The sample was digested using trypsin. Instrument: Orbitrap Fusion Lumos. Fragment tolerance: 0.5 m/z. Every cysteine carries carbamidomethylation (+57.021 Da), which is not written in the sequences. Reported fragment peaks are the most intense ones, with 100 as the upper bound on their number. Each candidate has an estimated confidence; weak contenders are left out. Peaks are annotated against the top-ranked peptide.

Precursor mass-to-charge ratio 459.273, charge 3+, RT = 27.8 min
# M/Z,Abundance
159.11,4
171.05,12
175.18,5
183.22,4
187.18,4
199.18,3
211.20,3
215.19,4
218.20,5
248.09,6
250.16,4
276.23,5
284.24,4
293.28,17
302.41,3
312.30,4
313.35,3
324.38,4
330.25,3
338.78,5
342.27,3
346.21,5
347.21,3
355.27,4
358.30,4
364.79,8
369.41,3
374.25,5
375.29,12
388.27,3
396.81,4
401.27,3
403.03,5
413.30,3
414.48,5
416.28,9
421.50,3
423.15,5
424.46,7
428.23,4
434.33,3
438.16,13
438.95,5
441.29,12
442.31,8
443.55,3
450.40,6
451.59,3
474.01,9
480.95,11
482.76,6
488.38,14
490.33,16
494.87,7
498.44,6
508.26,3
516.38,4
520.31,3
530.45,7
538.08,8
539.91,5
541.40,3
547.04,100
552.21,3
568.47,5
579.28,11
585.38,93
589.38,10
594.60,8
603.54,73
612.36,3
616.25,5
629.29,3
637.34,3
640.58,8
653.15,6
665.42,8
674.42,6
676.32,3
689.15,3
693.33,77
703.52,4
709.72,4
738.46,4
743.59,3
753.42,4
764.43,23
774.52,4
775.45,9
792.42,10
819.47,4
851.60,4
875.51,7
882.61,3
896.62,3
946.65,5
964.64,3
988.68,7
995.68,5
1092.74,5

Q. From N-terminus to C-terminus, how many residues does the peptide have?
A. It has 12 residues.

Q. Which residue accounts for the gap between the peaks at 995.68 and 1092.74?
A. The interval measures 97.06 and matches proline (P), residue mass 97.05.

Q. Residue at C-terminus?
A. That is lysine (K).

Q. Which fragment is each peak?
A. y2 +AK at 218.20, y3 +H at 355.27, y7 at 882.61, y8 +L at 995.68, y9 +P at 1092.74, y9^2+ at 547.04, y10^2+ +L at 603.54, b2 +AV at 171.05, b3 +L at 284.24, b6-H2O at 589.38, b8-H2O^2+ or b8-NH3^2+ at 438.16

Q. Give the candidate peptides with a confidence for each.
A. AVLPLIREEHAK
Confidence: near certain, 98%
Other possibilities: n/a

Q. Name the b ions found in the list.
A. b2 and b3.

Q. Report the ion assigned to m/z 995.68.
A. mz=995.68; ion=y8; description=the last 8 residues (LIREEHAK), charge 1+